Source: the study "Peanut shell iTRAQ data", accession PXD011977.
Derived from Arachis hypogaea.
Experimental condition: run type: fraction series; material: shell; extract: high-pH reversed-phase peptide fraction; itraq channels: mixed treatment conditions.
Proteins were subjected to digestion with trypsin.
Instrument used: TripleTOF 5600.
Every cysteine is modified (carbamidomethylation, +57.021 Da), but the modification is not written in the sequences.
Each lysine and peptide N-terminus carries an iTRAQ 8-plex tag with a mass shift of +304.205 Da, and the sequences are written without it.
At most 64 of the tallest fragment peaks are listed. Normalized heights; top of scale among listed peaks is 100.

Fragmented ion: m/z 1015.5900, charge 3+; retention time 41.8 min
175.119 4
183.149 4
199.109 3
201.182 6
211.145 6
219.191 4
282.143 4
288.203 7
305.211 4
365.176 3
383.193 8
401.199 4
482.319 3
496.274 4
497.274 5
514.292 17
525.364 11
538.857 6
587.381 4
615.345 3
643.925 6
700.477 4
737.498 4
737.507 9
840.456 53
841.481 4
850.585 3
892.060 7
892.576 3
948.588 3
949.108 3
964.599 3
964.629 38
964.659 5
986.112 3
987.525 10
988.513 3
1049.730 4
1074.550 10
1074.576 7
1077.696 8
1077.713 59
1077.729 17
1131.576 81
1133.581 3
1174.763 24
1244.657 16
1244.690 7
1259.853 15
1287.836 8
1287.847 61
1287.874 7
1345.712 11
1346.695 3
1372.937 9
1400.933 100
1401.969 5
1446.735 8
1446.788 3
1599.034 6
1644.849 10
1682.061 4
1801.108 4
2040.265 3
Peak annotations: 175.12 = y1, 288.20 = y2, 514.29 = y4, 615.35 = y5, 840.46 = y7, 987.53 = y8, 1074.55 = y9, 1131.58 = y10, 1244.66 = y11, 1345.71 = y12, 1446.74 = y13, 1644.85 = y15, 737.51 = b1, 850.59 = b2, 964.63 = b3, 1077.73 = b4, 1174.76 = b5, 1287.87 = b6, 1400.93 = b7, 1599.03 = b9, 1801.11 = b11, 986.11 = b13 2+, 497.27 = y4-NH3, 1682.06 = b10-H2O, 892.06 = b11-H2O 2+, 892.58 = b11-NH3 2+, 948.59 = b12-H2O 2+, 949.11 = b12-NH3 2+, 2040.27 = b14-H2O, 1259.85 = a6, 1372.94 = a7, 183.15 = internal LP-CO, 199.11 = internal PT, 211.15 = internal LP, 401.20 = internal PTTT, 305.21 = cleaved tag
Call: KLNLPILPTTTIGSFPQTPELR - almost certain
Modified residues: only the fixed ones; Precursor mass error: -13.6 ppm; Intensity explained: 67%; Bond coverage: 18 of 21